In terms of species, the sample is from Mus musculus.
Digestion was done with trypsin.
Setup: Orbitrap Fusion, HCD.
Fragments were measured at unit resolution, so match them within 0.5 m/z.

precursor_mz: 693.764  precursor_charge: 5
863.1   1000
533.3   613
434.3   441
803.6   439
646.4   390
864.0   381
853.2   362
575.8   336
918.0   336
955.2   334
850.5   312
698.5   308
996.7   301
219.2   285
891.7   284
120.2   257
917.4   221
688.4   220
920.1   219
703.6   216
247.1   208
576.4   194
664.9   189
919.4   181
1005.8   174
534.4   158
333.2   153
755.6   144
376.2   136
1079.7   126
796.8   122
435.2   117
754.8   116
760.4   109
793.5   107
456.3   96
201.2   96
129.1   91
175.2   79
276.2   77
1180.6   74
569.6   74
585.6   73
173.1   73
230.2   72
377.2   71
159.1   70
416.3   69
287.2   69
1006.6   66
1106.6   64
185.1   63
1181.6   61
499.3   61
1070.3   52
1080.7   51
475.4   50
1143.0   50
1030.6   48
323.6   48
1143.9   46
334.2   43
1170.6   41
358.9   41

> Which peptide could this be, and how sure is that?
RGPESLPVGHHDIITDIATFQTTQGFIVTASR
Certainty: 99%

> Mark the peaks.
175.2  y1
333.2  y3
434.3  y4
533.3  y5
646.4  y6
793.5  y7
850.5  y8
1079.7  y10
1180.6  y11
1030.6  b10
698.5  b13++
754.8  b14++
863.1  b16++
575.8  b16+++
955.2  b18++
1005.8  b19++
1143.0  b21++
891.7  b25+++
416.3  y4-H2O
996.7  b19-H2O++
1070.3  b20-H2O++
129.1  a1
499.3  a5
919.4  b17++ or y17-H2O++
120.2  imm. F
435.2  y4 13C
534.4  y5 13C
1080.7  y10 13C
1181.6  y11 13C

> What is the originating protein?
Phosphoinositide 3-kinase regulatory subunit 4 (Pik3r4, Q8VD65), residues 1319 to 1350.

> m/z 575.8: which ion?
m/z 575.8, ion b16+++, the first 16 residues (RGPESLPVGHHDIITD), charge 3+.